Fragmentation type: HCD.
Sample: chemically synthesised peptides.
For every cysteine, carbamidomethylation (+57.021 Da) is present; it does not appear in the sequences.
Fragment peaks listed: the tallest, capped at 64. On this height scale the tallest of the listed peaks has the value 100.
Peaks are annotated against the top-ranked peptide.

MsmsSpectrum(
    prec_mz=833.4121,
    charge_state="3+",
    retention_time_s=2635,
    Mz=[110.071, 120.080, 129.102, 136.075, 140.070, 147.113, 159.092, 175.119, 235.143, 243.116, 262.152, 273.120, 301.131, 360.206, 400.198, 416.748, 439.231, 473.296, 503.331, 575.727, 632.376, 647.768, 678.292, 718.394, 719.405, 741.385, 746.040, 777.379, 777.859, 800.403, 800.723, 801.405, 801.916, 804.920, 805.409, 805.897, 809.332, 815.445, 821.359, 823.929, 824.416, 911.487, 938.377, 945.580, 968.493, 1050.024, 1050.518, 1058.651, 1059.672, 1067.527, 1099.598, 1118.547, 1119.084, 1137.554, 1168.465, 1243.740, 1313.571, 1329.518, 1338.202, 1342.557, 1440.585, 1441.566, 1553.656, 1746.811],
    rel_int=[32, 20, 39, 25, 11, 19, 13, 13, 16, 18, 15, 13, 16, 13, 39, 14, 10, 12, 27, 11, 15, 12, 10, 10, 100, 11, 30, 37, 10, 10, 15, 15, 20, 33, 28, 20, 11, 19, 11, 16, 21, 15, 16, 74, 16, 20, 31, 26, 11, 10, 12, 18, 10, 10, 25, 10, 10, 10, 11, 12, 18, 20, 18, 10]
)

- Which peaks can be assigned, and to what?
  175.119 is y1+ +R, 262.152 is y2+ +S, 503.331 is y4+ +LK, 632.376 is y5+ +E, 719.405 is y6+ +S, 360.206 is y6++, 416.748 is y7++ +L, 945.580 is y8+ +L, 473.296 is y8++, 1058.651 is y9+ +L, 1243.740 is y11+ +GQ, 968.493 is y17++, 1050.024 is y18++ +Y, 1118.547 is y19++ +H, 746.040 is y19+++, 400.198 is b3+ +VYH, 678.292 is b5+ +YD, 809.332 is b6+ +M, 938.377 is b7+ +E, 1168.465 is b9+ +TE, 1440.585 is b12+ +SGQ, 1553.656 is b13+ +L, 575.727 is b9-H2O++, 647.768 is b11-H2O++, 235.143 is a2+, 273.120 is internal-SGQ, 301.131 is internal-YH, 110.071 is Imm-H, 136.075 is Imm-Y, 1050.518 is y18++ iso1

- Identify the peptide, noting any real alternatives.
    VYHYDMETESGQLLLSELKSR (almost certain)